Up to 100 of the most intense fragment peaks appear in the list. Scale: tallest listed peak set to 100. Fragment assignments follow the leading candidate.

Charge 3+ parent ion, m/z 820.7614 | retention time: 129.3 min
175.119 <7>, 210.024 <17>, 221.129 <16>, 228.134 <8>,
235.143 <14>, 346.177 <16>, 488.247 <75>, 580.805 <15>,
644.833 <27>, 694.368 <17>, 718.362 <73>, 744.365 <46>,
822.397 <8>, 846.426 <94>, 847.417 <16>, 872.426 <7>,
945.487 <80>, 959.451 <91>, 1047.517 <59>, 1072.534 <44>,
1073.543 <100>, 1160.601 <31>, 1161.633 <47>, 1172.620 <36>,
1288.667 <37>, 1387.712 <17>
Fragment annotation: 175.12 [y1] | 718.36 [y6] | 846.43 [y7] | 945.49 [y8] | 1073.54 [y9] | 1172.62 [y10] | 1047.52 [b10] | 1160.60 [b11] | 580.81 [b11++] | 1288.67 [b12] | 644.83 [b12++] | 1387.71 [b13] | 694.37 [b13++] | 346.18 [b3-H2O] | 235.14 [a2] | 228.13 [internal-QV]
Possible sequences:
1. YVTRPGASSQLQVQVQGMNLQR | 90%
Calculated monoisotopic mass: 2459.2703 Da
Precursor error: -3.2 ppm
Cleavages seen: 8 of 21
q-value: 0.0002
Protein match: DUF2066 domain-containing protein (PP_1666, Q88MA8)
Location: 248-269
Organism: Pseudomonas putida

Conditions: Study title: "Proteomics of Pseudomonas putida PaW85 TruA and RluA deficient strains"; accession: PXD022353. The sample was obtained from Pseudomonas putida KT2440. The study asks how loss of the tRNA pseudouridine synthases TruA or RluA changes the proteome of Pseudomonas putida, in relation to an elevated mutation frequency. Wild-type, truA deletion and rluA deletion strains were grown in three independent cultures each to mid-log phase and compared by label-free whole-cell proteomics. Sample details: strain: PaW85 (KT2440 isogenic); material: whole cells; genotype: truA deletion; medium: M9 glucose + casamino acids; time: mid-log phase. The enzyme used for digestion was trypsin. Acquisition instrument: LTQ Orbitrap XL.